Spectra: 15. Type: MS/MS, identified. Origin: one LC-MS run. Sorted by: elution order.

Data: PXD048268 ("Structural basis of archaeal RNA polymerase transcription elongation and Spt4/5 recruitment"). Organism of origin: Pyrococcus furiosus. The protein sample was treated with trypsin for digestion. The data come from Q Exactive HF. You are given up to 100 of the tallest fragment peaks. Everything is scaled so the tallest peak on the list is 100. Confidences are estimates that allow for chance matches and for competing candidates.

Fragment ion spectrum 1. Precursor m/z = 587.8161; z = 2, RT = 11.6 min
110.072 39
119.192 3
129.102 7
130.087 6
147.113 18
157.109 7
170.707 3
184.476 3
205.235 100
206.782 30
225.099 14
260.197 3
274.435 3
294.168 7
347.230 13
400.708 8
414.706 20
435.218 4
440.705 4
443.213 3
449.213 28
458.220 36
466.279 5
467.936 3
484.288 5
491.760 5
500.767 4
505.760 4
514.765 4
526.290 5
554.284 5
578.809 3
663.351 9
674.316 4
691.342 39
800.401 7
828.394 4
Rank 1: RHPYHHSIK, probability 0.99
Elemental formula: C53H79N19O12; Share of listed intensity explained: 61%; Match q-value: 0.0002; Protein's organism: Pyrococcus furiosus
Ions assigned: 110.072 immonium H; 691.342 b5; 458.220 b7^2; 449.213 b7-18^2; 414.706 b6^2; 147.113 y1; 225.099 int. HS; 347.230 y3; 663.351 a5; 294.168 b2; 129.102 y1-18; 130.087 y1-17; 466.279 y4-18; 526.290 a4; 484.288 y4; 554.284 b4; 514.765 b8^2; 828.394 b6; 674.316 b5-17; 505.760 b8-18^2; 500.767 y8-18^2; 260.197 y2; 578.809 parent-18^2

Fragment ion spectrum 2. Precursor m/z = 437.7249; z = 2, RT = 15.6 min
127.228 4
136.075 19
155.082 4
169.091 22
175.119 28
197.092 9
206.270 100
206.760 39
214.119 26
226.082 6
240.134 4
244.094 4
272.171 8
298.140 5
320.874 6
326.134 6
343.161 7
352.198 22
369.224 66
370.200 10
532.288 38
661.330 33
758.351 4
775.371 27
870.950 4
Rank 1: VNEYPPR, probability 0.99
Elemental formula: C39H59N11O12; Share of listed intensity explained: 60%; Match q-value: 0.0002; Protein's organism: Pyrococcus furiosus
Ions assigned: 369.224 y3; 532.288 y4; 661.330 y5; 175.119 y1; 775.371 y6; 214.119 b2; 352.198 y3-17; 136.075 immonium Y; 197.092 b2-17; 272.171 y2; 343.161 b3; 226.082 int. NE-18; 326.134 b3-17; 244.094 int. NE; 758.351 y6-17

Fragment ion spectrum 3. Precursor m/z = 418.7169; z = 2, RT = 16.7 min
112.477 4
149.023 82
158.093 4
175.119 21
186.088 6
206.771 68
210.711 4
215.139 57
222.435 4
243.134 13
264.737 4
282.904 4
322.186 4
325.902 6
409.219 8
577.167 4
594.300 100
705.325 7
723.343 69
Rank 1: IEGQSFR, probability 0.99
Elemental formula: C36H57N11O12; Share of listed intensity explained: 62%; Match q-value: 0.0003; Protein's organism: Pyrococcus furiosus
Ions assigned: 594.300 y5; 723.343 y6; 215.139 a2; 175.119 y1; 243.134 b2; 409.219 y3; 705.325 y6-18; 186.088 int. GQ; 158.093 y1-17; 322.186 y2

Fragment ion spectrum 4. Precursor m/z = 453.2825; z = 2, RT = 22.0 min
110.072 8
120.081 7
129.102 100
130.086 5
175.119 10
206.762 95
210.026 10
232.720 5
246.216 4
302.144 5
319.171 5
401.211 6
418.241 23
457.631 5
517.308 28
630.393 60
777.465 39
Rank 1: KFIVVSGR, probability 0.99
Elemental formula: C42H72N12O10; Share of listed intensity explained: 44%; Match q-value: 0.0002; Protein's organism: Pyrococcus furiosus
Ions assigned: 630.393 y6; 777.465 y7; 517.308 y5; 418.241 y4; 175.119 y1; 120.081 immonium F; 401.211 y4-17; 302.144 y3-17; 319.171 y3

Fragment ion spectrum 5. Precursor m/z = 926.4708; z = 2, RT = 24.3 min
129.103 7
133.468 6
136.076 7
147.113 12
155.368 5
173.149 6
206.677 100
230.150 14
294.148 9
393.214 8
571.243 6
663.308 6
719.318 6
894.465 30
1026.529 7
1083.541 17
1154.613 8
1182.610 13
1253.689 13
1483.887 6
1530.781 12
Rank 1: VVNREEEAVGVVNYM(ox)K, probability 0.90
Elemental formula: C79H130N22O27S; Share of listed intensity explained: 46%; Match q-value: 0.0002
Ions assigned: 894.465 parent-64^2; 1083.541 b10; 230.150 y2-64; 1182.610 b11; 147.113 y1; 294.148 y2; 1154.613 a11; 393.214 y3-64; 136.076 immonium Y; 129.103 y1-18; 1026.529 b9; 571.243 y4

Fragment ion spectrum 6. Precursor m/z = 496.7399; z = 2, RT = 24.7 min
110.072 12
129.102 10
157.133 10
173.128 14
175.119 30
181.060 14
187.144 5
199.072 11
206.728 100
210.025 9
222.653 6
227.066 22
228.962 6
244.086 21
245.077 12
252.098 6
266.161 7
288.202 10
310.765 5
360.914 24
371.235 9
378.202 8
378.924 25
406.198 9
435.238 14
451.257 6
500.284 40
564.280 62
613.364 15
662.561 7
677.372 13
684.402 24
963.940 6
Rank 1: EDALEM(ox)IR, probability 0.99
Elemental formula: C40H69N11O16S; Share of listed intensity explained: 40%; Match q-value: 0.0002; Protein's organism: Pyrococcus furiosus
Ions assigned: 564.280 y4; 500.284 y4-64; 175.119 y1; 684.402 y6-64; 227.066 b2-18; 613.364 y5-64; 435.238 y3; 245.077 b2; 288.202 y2

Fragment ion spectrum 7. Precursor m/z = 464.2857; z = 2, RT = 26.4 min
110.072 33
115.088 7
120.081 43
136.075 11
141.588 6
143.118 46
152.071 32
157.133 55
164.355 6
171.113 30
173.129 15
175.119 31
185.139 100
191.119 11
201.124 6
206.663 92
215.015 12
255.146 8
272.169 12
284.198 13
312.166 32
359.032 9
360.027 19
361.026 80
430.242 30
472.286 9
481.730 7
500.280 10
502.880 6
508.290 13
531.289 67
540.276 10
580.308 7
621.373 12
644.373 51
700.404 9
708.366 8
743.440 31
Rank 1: ALVITGPTR, probability 0.98
Elemental formula: C41H74N12O12; Share of listed intensity explained: 28%; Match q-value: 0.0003
Ions assigned: 531.289 y5; 157.133 a2; 644.373 y6; 175.119 y1; 743.440 y7; 430.242 y4; 284.198 b3

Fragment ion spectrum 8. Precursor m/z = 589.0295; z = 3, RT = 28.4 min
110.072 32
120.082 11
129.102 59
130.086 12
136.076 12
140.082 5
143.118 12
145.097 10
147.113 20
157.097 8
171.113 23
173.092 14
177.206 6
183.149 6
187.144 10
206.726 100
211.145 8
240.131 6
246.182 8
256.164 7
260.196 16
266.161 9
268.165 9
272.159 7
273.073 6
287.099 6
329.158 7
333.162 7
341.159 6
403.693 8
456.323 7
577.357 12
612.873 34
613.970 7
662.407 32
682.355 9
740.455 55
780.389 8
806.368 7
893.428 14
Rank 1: ATIGVVAGGGRLEKPLVK, probability 0.90
Elemental formula: C79H141N23O22; Share of listed intensity explained: 45%; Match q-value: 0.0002; Protein's organism: Pyrococcus furiosus
Ions assigned: 129.102 y1-18; 740.455 y15^2; 612.873 y12^2; 662.407 y13^2; 147.113 y1; 173.092 b2; 130.086 y1-17; 577.357 y11^2; 145.097 a2; 268.165 b3-18; 246.182 y2; 272.159 int. TIG; 456.323 y4; 256.164 int. GVV

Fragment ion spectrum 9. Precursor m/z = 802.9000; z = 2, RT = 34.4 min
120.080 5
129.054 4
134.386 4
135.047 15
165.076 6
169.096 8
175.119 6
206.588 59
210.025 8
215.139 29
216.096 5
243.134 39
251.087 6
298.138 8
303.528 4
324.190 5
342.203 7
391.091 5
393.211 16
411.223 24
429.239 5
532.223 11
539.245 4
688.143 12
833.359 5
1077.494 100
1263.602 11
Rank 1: ELVSVPFQSEEGQR, probability 0.90
Elemental formula: C69H109N19O25; Share of listed intensity explained: 59%; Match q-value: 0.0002; Protein's organism: Pyrococcus furiosus
Ions assigned: 1077.494 y9; 243.134 b2; 215.139 a2; 411.223 b4-18; 1263.602 y11; 342.203 b3; 175.119 y1; 120.080 immonium F; 429.239 b4; 324.190 b3-18; 216.096 int. QS; 833.359 y7; 539.245 y9^2

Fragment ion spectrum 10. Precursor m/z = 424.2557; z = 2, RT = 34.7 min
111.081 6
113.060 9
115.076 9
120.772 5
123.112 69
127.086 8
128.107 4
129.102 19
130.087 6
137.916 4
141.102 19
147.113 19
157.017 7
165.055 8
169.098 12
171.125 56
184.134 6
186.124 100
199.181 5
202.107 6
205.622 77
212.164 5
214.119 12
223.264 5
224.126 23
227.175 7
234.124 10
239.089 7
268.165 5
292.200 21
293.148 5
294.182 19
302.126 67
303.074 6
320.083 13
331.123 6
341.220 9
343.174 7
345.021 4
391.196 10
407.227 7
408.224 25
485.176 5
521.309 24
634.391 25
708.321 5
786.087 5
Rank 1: NVLLNFK, probability 0.99
Elemental formula: C40H66N10O10; Share of listed intensity explained: 34%; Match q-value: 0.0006; Protein's organism: Pyrococcus furiosus
Ions assigned: 186.124 a2; 408.224 y3; 634.391 y5; 521.309 y4; 294.182 y2; 129.102 y1-18; 147.113 y1; 214.119 b2; 391.196 y3-17; 341.220 int. LLN; 130.087 y1-17

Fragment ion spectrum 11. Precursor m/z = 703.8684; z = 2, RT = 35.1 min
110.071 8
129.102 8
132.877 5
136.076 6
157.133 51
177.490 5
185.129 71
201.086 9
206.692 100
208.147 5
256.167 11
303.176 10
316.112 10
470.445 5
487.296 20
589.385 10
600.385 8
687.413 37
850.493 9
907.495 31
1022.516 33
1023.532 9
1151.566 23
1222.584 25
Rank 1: ALAEDGYSLALGAR, probability 0.99
Elemental formula: C61H99N17O21; Share of listed intensity explained: 69%; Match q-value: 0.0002
Ions assigned: 185.129 b2; 157.133 a2; 687.413 y7; 1022.516 y10; 907.495 y9; 1222.584 y12; 1151.566 y11; 487.296 y5; 256.167 b3; 303.176 y3; 316.112 int. AED; 201.086 int. AE; 850.493 y8; 600.385 y6; 136.076 immonium Y

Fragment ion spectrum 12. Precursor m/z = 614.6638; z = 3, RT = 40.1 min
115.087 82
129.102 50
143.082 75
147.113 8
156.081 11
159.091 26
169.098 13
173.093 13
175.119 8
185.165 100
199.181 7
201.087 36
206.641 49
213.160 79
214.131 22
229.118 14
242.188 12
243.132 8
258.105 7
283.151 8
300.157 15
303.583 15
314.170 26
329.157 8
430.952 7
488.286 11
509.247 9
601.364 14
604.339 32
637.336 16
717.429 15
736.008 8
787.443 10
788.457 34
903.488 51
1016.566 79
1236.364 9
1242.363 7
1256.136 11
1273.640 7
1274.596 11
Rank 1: AAAELIKDDQWLNNLK, probability 0.90
Elemental formula: C82H132N22O26; Share of listed intensity explained: 33%; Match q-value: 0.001; Protein's organism: Pyrococcus furiosus
Ions assigned: 115.087 a2; 143.082 b2; 129.102 y1-18; 314.170 int. AEL; 159.091 immonium W; 637.336 y10^2; 601.364 y5; 242.188 y2-18; 488.286 y4; 787.443 y6; 147.113 y1; 1273.640 y10

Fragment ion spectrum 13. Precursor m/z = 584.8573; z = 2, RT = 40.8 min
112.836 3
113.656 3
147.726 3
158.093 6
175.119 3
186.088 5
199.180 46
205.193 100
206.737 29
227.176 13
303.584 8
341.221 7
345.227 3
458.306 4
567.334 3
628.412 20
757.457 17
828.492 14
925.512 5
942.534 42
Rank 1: IINAEGLILGR, probability 0.99
Elemental formula: C52H93N15O15; Share of listed intensity explained: 56%; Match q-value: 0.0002; Protein's organism: Pyrococcus furiosus
Ions assigned: 199.180 a2; 942.534 y9; 628.412 y6; 757.457 y7; 828.492 y8; 227.176 b2; 341.221 b3; 158.093 y1-17; 925.512 y9-17; 186.088 int. NA; 458.306 y4; 175.119 y1; 345.227 y3

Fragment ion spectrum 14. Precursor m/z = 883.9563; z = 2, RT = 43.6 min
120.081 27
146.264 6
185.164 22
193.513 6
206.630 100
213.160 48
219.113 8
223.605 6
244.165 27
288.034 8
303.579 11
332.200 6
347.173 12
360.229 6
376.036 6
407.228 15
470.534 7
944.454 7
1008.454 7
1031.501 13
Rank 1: VLFAQISPDM(ox)LEYPK, probability 0.90
Elemental formula: C82H127N17O24S; Share of listed intensity explained: 51%; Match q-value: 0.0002; Protein's organism: Pyrococcus furiosus
Ions assigned: 213.160 b2; 244.165 y2; 120.081 immonium F; 185.164 a2; 407.228 y3; 1031.501 y9-64; 347.173 int. FAQ; 219.113 int. FA; 360.229 b3

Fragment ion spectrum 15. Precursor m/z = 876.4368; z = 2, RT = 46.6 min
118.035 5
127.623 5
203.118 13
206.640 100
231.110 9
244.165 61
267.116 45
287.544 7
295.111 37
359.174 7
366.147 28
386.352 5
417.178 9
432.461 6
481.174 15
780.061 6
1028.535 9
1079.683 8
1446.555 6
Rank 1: M(ox)FADPFNTAGLVIDPK, probability 0.90
Elemental formula: C80H122N18O24S; Share of listed intensity explained: 55%; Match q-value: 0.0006; Protein's organism: Pyrococcus furiosus
Ions assigned: 244.165 y2; 267.116 a2; 295.111 b2; 366.147 b3; 481.174 b4; 417.178 b4-64; 231.110 b2-64; 359.174 int. PFN